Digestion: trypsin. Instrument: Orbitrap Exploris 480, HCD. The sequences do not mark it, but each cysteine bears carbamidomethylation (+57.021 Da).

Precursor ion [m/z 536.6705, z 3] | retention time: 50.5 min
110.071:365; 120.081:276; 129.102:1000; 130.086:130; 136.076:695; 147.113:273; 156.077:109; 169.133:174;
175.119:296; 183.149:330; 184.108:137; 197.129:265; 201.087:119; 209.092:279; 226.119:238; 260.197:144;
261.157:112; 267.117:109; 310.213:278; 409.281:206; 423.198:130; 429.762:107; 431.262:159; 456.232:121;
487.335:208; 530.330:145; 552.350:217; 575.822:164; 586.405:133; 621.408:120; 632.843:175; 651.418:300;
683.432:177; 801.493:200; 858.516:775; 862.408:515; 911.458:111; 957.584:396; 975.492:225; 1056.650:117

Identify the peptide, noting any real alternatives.
- NKPVLVVGGGTVALRK (high, 99%)

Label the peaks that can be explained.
{"y1": 147.113, "y4": 487.335, "y5": 586.405, "y8": 801.493, "y9": 858.516, "y9(2+)": 429.762, "y10": 957.584, "y11": 1056.650, "y14(2+)": 683.432, "b5": 552.350, "b6": 651.418, "y1-H2O": 129.102, "y1-NH3": 130.086, "b2-NH3": 226.119, "int PVL": 310.213, "int PVLV": 409.281}

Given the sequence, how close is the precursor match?
The error is +0.9 ppm relative to the theoretical m/z of 536.6700.

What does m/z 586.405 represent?
mz=586.405; ion=y5; description=the last 5 residues (VALRK), charge 1+